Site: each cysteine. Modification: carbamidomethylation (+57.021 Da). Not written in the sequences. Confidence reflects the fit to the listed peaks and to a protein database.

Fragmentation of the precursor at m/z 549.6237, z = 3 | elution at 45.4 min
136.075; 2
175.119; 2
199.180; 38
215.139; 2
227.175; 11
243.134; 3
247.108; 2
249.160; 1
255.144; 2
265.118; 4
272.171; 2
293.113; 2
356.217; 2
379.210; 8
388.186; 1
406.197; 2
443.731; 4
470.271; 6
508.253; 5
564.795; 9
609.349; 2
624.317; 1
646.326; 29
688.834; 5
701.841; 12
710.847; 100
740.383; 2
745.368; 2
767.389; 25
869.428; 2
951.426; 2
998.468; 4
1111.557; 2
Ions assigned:
ion	m/z
y1	175.119
y2	272.171
y4	470.271
y6²⁺	379.210
y7²⁺	443.731
y8²⁺	508.253
y9²⁺	564.795
y10²⁺	646.326
y11²⁺	710.847
y12²⁺	767.389
b2	227.175
b3	356.217
y2-NH3	255.144
y5-NH3	609.349
y6-NH3	740.383
y7-NH3	869.428
y8-NH3	998.468
y9-NH3	1111.557
y11-H2O²⁺	701.841
a2	199.180
int(IE-CO)	215.139
int(IE)	243.134
int(EY-CO)	265.118
int(EY)	293.113
int(IEY-H2O)	388.186
int(IEY)	406.197
immonium Y	136.075
Proposed peptide: IIEYLEEMRPTPR, 99%
Formula: C73H119N19O22S; Theoretical neutral mass: 1645.8498 Da; Neutral mass: 1645.849 Da

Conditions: Organism(s): Homo sapiens. Note that fragmentation was by HCD.